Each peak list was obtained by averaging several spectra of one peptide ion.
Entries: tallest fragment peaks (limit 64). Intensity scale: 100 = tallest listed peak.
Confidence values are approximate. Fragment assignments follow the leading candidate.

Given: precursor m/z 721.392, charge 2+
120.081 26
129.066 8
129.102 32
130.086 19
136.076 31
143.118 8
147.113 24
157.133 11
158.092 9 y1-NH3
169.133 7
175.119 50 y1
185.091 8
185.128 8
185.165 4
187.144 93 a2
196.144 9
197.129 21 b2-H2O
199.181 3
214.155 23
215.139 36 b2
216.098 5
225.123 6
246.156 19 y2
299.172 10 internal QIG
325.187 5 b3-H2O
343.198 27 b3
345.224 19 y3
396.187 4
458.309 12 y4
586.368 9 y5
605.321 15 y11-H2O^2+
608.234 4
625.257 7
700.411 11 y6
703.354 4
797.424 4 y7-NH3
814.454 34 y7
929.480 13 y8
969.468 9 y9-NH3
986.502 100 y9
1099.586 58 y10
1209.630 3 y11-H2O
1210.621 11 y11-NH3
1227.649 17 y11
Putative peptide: TLQIGDNNQIVAR - confident, 99%
PTMs: none
From protein: Anhydro-N-acetylmuramic acid kinase (anmK, P77570)
Order not fixed by the main ion series: T1-L2

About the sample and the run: The sample derives from Escherichia coli. Which fragmentation method? HCD.